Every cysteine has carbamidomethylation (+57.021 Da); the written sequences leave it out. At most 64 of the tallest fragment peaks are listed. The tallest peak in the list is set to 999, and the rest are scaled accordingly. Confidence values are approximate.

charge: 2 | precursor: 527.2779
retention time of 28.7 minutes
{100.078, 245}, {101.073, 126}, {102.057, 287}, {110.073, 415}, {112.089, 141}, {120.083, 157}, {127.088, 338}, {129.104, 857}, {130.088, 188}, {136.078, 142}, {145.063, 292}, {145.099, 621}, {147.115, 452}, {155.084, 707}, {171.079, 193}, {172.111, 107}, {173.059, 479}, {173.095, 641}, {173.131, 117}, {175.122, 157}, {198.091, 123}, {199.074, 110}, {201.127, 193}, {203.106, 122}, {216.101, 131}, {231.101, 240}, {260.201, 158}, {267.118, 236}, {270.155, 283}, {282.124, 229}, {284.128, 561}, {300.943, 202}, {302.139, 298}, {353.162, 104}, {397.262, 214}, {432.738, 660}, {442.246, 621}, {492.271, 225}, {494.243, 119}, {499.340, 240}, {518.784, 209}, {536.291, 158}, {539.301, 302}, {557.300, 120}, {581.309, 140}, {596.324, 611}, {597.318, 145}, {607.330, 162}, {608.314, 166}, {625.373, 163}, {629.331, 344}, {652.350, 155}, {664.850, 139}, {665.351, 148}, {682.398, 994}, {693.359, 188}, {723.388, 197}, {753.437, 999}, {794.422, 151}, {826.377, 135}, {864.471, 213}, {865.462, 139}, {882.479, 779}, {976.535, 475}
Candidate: TSAAAAAYATR
Certainty: 0.90
Modified residues: none; Elemental formula: C44H72N14O16; Calculated mass: 1052.5251 Da; Precursor error: +15.3 ppm; Explained intensity: 7%; Cleavages seen: 6 of 10; Residues the ladder does not order: T1-S2, A7-T10
Peak labels: 112.09 -> immonium R-NH3, 136.08 -> immonium Y, 171.08 -> b(2)-H2O, 175.12 -> y(1), 581.31 -> y(5), 652.35 -> y(6), 723.39 -> y(7), 794.42 -> y(8), 865.46 -> y(9)

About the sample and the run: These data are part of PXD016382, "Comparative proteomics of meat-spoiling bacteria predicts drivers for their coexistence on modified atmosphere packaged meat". The sample: material: bacterial cells; medium: meat simulation medium; time: exponential growth phase. Enzymatic digestion was performed using trypsin. Tandem mass spectra were obtained on Q Exactive HF-X by means of HCD fragmentation.